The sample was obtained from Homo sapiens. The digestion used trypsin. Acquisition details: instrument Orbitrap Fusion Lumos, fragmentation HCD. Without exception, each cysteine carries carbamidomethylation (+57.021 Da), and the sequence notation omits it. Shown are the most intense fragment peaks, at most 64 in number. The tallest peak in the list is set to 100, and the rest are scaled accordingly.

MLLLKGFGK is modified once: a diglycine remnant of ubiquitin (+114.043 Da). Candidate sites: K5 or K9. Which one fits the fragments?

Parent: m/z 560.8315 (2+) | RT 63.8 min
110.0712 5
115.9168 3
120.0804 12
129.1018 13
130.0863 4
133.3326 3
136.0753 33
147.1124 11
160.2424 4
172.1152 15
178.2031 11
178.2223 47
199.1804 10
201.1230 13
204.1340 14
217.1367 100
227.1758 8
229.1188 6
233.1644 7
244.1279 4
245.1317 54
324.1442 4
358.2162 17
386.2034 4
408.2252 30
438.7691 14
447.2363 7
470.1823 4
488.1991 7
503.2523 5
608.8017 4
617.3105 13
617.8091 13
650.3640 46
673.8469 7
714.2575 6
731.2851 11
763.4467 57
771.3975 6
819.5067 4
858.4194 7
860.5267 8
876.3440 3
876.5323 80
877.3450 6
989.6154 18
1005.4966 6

Localization to K5 is in line with y1 at 147.1124, y2 at 204.1340 and y4 at 408.2252; localization to K9 is not. The modified site is K5, giving MLLLK[GG]GFGK.

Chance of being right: 0.99
Annotation: 147.1124 is y1; 204.1340 is y2; 408.2252 is y4; 650.3640 is y5; 763.4467 is y6; 876.5323 is y7; 438.7691 is y7++; 989.6154 is y8; 245.1317 is b2; 358.2162 is b3; 129.1018 is y1-H2O; 130.0863 is y1-NH3; 217.1367 is a2; 199.1804 is int LL-CO; 227.1758 is int LL; 447.2363 is int K[GG]GF; 120.0804 is immonium F